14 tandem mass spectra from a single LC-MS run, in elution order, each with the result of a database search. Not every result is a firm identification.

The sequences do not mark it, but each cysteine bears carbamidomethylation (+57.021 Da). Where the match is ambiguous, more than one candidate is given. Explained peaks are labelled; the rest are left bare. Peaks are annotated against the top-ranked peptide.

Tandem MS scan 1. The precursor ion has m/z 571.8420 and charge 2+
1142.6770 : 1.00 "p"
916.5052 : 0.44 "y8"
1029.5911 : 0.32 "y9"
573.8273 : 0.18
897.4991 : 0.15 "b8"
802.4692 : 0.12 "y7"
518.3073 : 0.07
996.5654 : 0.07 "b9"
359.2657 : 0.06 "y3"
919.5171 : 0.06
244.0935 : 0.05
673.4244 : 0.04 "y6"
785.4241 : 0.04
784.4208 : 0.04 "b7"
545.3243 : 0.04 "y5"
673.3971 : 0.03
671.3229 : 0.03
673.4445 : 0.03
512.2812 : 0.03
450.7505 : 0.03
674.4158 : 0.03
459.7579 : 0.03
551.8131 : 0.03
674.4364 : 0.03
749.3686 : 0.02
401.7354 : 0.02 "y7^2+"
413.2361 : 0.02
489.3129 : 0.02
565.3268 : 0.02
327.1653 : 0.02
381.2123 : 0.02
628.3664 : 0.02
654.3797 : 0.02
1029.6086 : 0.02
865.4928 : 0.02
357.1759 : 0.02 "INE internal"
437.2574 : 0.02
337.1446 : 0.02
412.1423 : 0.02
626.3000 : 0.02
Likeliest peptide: LINEKGELVK 99%

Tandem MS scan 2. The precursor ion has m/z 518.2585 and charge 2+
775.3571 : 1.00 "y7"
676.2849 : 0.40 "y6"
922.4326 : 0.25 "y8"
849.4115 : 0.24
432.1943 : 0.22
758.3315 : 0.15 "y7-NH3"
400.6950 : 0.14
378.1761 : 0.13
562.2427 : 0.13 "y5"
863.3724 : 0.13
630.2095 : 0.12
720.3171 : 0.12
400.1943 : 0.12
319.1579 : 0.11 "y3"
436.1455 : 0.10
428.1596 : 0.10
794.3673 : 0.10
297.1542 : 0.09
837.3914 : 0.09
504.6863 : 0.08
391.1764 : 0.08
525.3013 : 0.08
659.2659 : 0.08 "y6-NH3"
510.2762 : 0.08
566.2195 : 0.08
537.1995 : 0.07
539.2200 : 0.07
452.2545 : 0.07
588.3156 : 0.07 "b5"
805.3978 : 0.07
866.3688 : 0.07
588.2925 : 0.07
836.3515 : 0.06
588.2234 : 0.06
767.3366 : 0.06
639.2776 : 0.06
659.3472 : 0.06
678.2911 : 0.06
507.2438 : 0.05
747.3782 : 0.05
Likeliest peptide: LFVNNEDGK 99%

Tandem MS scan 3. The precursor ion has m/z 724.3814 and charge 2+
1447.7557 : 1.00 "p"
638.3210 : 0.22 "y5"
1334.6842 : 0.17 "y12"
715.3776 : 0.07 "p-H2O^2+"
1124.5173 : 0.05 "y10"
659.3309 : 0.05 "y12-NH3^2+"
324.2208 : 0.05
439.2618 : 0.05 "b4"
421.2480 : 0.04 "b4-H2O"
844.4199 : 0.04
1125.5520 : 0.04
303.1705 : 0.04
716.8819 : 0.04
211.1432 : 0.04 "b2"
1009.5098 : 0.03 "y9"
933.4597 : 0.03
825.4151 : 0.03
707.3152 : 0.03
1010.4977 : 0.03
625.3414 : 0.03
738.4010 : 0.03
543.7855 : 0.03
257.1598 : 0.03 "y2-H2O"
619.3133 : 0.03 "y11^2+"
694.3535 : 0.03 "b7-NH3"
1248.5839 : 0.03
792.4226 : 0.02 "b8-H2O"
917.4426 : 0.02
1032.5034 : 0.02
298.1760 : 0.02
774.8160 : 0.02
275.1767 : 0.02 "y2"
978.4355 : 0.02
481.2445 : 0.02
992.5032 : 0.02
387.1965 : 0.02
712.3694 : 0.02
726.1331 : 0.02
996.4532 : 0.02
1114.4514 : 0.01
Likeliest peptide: IPLN(+0.98)GQSVPHEQK 90%

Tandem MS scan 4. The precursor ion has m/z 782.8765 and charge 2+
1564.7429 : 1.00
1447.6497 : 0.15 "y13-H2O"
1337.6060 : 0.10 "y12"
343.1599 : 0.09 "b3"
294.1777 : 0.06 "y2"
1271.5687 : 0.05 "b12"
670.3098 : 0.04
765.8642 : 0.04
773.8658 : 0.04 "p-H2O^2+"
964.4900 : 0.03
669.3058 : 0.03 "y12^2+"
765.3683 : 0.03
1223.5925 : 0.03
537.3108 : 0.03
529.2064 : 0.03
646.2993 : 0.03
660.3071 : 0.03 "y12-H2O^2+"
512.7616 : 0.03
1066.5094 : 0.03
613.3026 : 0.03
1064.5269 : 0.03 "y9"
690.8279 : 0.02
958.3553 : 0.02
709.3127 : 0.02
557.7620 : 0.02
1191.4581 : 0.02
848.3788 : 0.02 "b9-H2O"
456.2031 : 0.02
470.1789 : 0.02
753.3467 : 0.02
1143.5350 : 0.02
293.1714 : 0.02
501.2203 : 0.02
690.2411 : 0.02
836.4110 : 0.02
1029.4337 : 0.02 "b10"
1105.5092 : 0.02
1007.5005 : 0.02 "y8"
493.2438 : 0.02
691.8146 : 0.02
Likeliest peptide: VQDGTGGNHYIEFK 85%

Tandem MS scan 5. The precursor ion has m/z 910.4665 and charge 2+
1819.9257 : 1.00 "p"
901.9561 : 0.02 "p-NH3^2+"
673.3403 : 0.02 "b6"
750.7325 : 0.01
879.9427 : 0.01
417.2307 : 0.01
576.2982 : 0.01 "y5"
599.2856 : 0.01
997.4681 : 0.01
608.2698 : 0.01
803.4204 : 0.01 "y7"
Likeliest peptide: TEITEVKDTNLDSLNK 60%

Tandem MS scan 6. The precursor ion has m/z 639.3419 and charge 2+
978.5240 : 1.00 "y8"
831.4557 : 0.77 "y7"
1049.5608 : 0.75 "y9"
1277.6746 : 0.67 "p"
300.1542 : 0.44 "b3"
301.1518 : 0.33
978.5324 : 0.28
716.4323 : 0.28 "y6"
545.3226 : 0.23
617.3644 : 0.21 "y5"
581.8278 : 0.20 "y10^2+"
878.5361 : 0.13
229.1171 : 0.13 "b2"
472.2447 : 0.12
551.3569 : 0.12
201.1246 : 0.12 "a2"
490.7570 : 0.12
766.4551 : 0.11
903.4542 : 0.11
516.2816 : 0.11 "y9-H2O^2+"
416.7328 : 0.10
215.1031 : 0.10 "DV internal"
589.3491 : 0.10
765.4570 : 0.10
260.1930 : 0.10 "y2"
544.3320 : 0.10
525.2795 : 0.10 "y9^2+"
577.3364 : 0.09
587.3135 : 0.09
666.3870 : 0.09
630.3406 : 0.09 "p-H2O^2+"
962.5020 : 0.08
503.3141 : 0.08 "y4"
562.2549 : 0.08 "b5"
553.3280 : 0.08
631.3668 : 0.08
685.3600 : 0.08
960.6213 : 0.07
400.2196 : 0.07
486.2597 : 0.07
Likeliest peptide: DLAFDVNDKIK 99%

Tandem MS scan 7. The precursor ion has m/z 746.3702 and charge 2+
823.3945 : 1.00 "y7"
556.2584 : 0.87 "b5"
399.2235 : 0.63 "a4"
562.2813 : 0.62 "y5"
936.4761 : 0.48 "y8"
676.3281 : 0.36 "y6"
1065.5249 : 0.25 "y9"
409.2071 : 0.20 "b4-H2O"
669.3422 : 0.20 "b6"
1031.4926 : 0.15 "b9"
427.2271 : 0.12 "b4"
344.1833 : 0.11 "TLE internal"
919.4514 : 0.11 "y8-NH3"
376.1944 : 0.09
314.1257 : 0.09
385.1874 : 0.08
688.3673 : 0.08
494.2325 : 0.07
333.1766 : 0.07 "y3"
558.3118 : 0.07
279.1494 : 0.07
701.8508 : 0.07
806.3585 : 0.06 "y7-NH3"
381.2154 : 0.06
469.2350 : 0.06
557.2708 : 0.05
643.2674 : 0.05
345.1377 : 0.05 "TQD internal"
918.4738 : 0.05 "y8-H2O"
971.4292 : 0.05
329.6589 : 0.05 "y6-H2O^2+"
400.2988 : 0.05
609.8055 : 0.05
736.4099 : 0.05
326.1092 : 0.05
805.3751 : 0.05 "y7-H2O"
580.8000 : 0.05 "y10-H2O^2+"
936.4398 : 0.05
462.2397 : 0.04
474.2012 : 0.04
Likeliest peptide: (-18.01)-ETTLEIFNTQDAK 70%

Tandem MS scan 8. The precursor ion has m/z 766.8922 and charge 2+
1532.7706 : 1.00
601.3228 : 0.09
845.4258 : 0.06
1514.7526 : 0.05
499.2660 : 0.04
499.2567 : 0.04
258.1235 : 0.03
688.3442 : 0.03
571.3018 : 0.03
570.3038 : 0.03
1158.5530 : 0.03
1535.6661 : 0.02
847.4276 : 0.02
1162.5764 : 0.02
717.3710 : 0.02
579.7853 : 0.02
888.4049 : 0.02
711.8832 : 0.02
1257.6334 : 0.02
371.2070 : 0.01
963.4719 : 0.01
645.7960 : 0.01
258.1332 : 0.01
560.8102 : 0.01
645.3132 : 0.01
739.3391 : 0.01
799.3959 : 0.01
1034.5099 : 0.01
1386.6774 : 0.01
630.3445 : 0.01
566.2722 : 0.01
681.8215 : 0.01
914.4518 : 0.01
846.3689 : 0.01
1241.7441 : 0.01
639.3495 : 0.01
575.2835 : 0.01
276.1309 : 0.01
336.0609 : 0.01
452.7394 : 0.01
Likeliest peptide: not identified

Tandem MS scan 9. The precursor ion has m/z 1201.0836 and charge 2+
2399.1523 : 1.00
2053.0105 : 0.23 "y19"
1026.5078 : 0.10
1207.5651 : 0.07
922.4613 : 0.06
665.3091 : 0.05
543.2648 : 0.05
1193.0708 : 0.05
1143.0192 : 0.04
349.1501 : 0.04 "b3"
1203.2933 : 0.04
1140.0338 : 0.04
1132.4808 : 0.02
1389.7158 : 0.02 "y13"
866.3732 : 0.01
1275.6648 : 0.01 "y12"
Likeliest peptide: NYAPNTGFFNSANTQTN(+0.98)LQLGK 15%; NYAPNTGFFNSAN(+0.98)TQTNLQLGK 15%; NYAPNTGFFNSANTQTNLQ(+0.98)LGK 10%; NYAPNTGFFNSANTQ(+0.98)TNLQLGK 10%
The doubt is over which residue is modified.

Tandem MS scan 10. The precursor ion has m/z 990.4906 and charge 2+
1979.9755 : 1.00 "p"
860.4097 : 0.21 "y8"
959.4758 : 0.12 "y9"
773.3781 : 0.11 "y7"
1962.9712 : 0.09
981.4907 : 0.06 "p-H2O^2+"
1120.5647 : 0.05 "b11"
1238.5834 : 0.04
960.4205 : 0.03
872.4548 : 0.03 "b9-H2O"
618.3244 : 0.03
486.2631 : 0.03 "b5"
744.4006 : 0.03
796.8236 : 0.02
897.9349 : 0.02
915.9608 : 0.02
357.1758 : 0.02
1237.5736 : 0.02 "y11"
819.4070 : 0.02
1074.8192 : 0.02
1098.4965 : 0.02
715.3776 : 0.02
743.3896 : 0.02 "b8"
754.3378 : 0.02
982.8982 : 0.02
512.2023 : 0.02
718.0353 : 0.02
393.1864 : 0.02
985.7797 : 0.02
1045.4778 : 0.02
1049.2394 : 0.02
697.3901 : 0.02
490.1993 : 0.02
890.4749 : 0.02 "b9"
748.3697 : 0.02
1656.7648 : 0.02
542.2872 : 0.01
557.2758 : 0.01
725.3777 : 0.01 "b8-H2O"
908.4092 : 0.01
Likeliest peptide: IGTVDSGIFMVSPNGQETK 90%

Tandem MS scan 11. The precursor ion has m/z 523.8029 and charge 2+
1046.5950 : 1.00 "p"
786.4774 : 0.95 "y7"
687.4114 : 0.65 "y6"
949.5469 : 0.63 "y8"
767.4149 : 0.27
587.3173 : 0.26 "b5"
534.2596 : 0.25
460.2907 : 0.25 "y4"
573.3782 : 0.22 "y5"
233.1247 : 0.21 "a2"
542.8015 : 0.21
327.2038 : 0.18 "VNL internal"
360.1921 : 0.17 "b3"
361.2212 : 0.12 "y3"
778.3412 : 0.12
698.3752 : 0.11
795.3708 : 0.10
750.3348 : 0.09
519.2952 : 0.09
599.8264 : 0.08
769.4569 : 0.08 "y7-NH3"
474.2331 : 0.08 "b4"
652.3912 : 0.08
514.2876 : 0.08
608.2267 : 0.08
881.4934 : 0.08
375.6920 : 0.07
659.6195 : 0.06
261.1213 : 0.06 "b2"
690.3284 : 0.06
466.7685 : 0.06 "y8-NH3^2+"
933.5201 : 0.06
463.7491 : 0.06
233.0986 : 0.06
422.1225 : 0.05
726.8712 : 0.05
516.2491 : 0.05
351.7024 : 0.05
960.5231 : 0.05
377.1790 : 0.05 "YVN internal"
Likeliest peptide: PYVNLVVSR 99%

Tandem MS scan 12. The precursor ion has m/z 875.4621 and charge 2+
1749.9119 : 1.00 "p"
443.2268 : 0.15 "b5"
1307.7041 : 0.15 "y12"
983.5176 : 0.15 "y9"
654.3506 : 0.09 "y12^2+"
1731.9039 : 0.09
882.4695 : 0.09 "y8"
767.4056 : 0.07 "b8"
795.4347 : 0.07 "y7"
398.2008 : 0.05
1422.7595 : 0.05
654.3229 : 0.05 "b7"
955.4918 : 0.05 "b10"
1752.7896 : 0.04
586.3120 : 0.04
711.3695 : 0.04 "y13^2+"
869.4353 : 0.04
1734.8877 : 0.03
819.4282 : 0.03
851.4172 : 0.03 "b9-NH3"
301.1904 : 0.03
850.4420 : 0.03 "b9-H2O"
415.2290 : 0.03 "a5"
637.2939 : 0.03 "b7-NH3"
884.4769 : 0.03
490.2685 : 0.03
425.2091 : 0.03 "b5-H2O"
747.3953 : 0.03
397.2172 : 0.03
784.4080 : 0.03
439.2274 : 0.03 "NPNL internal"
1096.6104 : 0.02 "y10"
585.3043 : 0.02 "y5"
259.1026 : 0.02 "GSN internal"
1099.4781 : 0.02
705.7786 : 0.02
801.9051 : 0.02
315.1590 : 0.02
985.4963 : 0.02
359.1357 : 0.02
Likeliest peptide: LAGSNPNLTSPLSFGFK 90%

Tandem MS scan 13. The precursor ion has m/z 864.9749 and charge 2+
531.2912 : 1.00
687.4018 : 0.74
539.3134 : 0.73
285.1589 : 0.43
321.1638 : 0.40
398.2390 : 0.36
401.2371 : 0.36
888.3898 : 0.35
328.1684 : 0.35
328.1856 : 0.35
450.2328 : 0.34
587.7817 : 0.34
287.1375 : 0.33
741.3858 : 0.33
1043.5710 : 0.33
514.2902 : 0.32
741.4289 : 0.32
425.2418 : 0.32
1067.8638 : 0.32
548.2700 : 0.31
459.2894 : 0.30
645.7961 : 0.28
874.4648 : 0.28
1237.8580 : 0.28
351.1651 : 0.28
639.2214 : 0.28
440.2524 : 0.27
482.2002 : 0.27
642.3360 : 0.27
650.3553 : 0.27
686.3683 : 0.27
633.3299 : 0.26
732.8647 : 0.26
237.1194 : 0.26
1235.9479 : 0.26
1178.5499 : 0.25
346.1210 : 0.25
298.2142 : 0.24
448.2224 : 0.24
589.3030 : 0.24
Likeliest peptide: no peptide assigned

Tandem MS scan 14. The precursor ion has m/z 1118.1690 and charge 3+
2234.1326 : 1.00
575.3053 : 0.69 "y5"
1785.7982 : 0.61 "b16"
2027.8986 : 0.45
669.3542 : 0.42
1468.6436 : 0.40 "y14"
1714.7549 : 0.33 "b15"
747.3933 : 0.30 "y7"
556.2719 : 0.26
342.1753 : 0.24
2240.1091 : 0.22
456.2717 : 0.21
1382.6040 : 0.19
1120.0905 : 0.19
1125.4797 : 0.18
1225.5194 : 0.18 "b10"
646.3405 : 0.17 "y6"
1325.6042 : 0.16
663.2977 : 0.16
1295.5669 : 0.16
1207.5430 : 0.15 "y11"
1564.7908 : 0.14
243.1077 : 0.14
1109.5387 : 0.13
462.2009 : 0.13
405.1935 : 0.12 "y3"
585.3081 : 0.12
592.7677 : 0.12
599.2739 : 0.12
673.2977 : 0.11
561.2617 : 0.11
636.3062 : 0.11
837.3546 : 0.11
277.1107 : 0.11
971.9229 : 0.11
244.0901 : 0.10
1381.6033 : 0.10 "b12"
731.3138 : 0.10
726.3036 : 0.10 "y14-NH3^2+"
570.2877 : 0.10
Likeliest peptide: VGYQFNDNWTVGGEFAVSSSN(+0.98)DETTAGIEEK 85%

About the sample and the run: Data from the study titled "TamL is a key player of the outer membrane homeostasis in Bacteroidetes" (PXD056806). organism=Flavobacterium johnsoniae. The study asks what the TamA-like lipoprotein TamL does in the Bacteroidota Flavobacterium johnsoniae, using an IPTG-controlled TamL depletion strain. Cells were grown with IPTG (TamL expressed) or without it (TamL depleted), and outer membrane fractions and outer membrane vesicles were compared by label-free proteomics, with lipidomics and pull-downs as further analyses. Experimental condition: medium: CYE medium. Enzymatic digestion was performed using trypsin. The experiment used timsTOF Pro as its mass spectrometer.